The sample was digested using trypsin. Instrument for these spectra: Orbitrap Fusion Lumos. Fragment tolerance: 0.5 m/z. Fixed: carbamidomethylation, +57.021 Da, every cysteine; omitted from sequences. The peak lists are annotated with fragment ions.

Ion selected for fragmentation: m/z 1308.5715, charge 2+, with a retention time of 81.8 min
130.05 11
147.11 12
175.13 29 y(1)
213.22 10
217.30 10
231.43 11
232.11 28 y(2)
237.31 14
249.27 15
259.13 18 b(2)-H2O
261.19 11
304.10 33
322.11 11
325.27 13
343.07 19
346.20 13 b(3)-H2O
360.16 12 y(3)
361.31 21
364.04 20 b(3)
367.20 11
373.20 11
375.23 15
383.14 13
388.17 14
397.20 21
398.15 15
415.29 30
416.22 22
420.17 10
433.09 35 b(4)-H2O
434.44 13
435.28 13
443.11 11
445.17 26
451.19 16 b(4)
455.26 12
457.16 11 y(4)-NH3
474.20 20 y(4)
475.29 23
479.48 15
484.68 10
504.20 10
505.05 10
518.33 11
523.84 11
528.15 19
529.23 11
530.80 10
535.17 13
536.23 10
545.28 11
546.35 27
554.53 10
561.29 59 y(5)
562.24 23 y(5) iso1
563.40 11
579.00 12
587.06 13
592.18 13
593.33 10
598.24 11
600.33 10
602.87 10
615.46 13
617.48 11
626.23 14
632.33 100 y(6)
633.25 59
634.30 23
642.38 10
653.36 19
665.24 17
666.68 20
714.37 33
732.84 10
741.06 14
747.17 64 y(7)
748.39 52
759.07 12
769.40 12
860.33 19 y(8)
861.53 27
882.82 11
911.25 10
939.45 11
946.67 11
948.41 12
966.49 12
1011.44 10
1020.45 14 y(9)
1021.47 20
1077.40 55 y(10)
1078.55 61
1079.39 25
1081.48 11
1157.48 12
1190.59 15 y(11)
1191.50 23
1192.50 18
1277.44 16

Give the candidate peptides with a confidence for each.
* EFSSISSM(ox)YTNYLGCIDASNQGR | 0.99

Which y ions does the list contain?
y1, y2, y3, y4, y5, y6, y7, y8, y9, y10 and y11.

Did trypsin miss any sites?
No.